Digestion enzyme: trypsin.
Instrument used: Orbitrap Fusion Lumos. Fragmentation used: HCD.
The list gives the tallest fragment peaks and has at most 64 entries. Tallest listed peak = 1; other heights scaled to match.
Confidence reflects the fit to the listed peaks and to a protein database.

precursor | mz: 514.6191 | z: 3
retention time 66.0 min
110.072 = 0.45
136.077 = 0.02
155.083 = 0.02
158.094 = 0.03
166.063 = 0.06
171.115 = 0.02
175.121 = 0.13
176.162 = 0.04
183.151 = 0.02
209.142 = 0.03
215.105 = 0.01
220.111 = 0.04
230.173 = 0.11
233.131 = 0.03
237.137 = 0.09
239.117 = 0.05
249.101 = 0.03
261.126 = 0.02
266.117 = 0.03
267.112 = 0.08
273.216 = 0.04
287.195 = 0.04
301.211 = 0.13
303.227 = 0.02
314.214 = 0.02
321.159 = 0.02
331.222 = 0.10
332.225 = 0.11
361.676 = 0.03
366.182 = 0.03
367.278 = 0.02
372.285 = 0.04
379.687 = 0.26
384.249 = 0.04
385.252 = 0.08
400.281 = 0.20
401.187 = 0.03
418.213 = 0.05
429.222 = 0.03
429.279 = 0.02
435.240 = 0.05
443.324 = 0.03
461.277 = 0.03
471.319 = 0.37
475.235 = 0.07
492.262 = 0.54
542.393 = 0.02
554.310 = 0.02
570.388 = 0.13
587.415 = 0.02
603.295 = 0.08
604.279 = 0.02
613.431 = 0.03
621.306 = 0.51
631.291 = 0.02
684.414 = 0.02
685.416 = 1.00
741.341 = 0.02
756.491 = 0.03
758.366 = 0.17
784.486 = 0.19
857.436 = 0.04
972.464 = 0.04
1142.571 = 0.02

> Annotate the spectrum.
175.121 y1 +R | 435.240 y3 +PY | 492.262 y4 +G | 621.306 y5 +E | 758.366 y6 +H | 379.687 y6++ | 857.436 y7 +V | 429.222 y7++ | 972.464 y8 +D | 1142.571 y10 +AV | 301.211 b1 +[+229.1629]-A | 400.281 b2 +V | 471.319 b3 +A | 570.388 b4 +V | 685.416 b5 +D | 784.486 b6 +V | 461.277 b7++ +H | 554.310 b9++ +EG | 158.094 y1-NH3 | 321.159 y2-NH3 | 418.213 y3-NH3 | 475.235 y4-NH3 | 603.295 y5-H2O | 604.279 y5-NH3 | 741.341 y6-NH3 | 273.216 a1 | 372.285 a2 | 443.324 a3 | 542.393 a4 | 756.491 a6 | 155.083 GP internal | 171.115 VA internal | 209.142 VH-CO internal | 215.105 VD internal | 233.131 PY-CO internal | 237.137 VH internal | 239.117 HE-CO internal | 249.101 HE-H2O internal | 261.126 PY internal | 267.112 HE internal | 366.182 VHE internal | 110.072 imm. H | 136.077 imm. Y | 230.173 cleaved tag

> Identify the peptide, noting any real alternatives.
[+229.1629]-AVAVDVHEGPYR
Match confidence: 99%